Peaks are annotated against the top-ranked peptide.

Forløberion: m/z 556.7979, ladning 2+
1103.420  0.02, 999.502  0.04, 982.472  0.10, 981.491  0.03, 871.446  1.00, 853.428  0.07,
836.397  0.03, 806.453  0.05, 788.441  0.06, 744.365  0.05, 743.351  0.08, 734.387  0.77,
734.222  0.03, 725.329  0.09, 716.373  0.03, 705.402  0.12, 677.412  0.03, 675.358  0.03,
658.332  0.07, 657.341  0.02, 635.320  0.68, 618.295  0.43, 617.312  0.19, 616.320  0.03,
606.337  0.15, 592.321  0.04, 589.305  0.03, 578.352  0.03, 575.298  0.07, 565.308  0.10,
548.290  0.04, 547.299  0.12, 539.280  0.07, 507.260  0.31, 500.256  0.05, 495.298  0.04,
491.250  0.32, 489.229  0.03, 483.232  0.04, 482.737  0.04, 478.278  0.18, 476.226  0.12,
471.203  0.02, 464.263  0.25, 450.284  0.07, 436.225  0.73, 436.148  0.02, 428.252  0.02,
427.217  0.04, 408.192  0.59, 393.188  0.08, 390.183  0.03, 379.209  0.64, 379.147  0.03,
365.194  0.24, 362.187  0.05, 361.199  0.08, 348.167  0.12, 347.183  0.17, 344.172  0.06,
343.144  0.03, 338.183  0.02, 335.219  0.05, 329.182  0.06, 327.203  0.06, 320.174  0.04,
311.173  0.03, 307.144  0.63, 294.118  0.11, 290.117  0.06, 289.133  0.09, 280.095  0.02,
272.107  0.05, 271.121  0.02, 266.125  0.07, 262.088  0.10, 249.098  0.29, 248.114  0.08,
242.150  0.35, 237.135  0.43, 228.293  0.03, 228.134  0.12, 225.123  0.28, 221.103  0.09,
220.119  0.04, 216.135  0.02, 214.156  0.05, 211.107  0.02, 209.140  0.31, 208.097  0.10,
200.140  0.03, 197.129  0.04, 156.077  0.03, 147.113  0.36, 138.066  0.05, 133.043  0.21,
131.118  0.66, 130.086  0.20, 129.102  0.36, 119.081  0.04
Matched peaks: y(1)-H2O = 129.102, y(1)-NH3 = 130.086, imm C(cam) = 133.043, y(1) = 147.113, internal VQ-CO = 200.140, internal HV-CO = 209.140, a(2) = 214.156, b(2)-NH3 = 225.123, internal VQ = 228.134, internal HV = 237.135, b(2) = 242.150, internal TC[+57.0215] = 262.088, internal QH = 266.125, y(2)-H2O = 289.133, y(2)-NH3 = 290.117, y(2) = 307.144, internal QVT-H2O = 311.173, internal VQV = 327.203, internal QVT = 329.182, b(3)-H2O = 361.199, internal QHV = 365.194, b(3) = 379.209, y(3)-H2O = 390.183, y(3) = 408.192, y(7)-H2O 2+ = 427.217, internal VQVT = 428.252, y(7) 2+ = 436.225, a(4) = 450.284, internal HVQV = 464.263, b(4) = 478.278, y(8)-H2O 2+ = 491.250, y(8) 2+ = 500.256, y(4) = 507.260, parent-NH3 2+ = 548.290, b(5)-NH3 = 589.305, b(5) = 606.337, y(5)-H2O = 617.312, y(5)-NH3 = 618.295, y(5) = 635.320, a(6) = 677.412, b(6) = 705.402, y(6)-H2O = 716.373, y(6) = 734.387, b(7)-H2O = 788.441, b(7) = 806.453, y(7)-H2O = 853.428, y(7) = 871.446, y(8)-H2O = 981.491, y(8)-NH3 = 982.472, y(8) = 999.502
Best hit: IQHVQVTC[+57.0215]K (very high)
Theoretical neutral mass: 1111.5808 Da
Share of listed intensity explained: 76%
Bond coverage: 8 of 8
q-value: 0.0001
Neutral mass: 1111.581 Da
Order taken from the database: none

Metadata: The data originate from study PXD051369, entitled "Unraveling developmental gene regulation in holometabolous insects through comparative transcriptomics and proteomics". This one is from Bombyx mori. Sample details: material: whole animal; time: egg, freshly laid (white); stage: egg. The digest was prepared with trypsin. Which instrument and fragmentation? Orbitrap Exploris 480 and HCD.